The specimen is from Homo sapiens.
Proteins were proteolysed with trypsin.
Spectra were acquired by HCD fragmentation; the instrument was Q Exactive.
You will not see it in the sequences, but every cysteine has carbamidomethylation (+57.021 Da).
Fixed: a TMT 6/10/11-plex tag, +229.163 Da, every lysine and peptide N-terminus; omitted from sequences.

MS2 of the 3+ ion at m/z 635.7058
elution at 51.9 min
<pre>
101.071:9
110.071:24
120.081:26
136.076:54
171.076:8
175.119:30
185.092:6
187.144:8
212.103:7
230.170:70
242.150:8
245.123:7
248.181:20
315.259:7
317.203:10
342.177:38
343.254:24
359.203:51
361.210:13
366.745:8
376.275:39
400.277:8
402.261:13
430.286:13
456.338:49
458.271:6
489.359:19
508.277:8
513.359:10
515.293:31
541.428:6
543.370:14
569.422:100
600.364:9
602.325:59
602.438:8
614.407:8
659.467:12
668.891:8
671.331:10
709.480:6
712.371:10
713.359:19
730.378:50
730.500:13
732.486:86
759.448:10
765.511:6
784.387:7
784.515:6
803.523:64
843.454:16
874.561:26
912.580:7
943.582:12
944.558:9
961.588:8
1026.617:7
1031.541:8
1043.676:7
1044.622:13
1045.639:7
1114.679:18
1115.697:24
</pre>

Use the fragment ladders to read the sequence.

Precursor (3+) at m/z 635.7058: neutral mass 1904.096 Da.

The y series is read from the C-terminus and starts from water plus a proton (19.018):
y1 175.119: +156.101 = R
y3 359.203: +184.084 = a gap (could be P + S, in either order)
y4 458.271: +99.068 = V
y5 515.293: +57.022 = G
y6 602.325: +87.032 = S
y7 730.378: +128.053 = Q
y ion 1031.541: +301.163 = an open gap
From the end of the y ladder to the whole peptide (MH+): 873.56 = an open gap

b series from the N-terminal end, starting value H+ (1.007):
b1 343.254: +342.247 = L/I with the terminal +229.16
b2 456.338: +113.084 = L/I
b3 569.422: +113.084 = L/I
b4 732.486: +163.064 = Y
b5 803.523: +71.037 = A
b6 874.561: +71.038 = A
b7 961.588: +87.027 = S

Across the two ladders, b 961.588 to the complement of y 730.378: 214.14 = a gap (could be L/I + T, in either order)

From these steps alone: LLLYAAS(214.14 Da)QSGV(184.084 Da)R. L = Leu or Ile.

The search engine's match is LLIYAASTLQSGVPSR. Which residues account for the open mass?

TL accounts for the 214.14 gap (calc. 214.132).
PS accounts for the 184.084 gap (calc. 184.085).
The whole peptide comes to 1904.093 Da, against 1904.096 measured.

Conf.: near certain
Peak annotations:
  101.071 Imm-Q
  136.076 Imm-Y
  175.119 y1
  185.092 internal PS
  230.170 whole tag
  242.150 internal LQ
  245.123 y2-NH3
  315.259 a1
  342.177 y3-NH3
  343.254 b1
  359.203 y3
  456.338 b2
  458.271 y4
  515.293 y5
  541.428 a3
  569.422 b3
  602.325 y6
  712.371 y7-H2O
  713.359 y7-NH3
  730.378 y7
  732.486 b4
  803.523 b5
  874.561 b6
  943.582 b7-H2O
  961.588 b7
  1031.541 y10
  1044.622 b8-H2O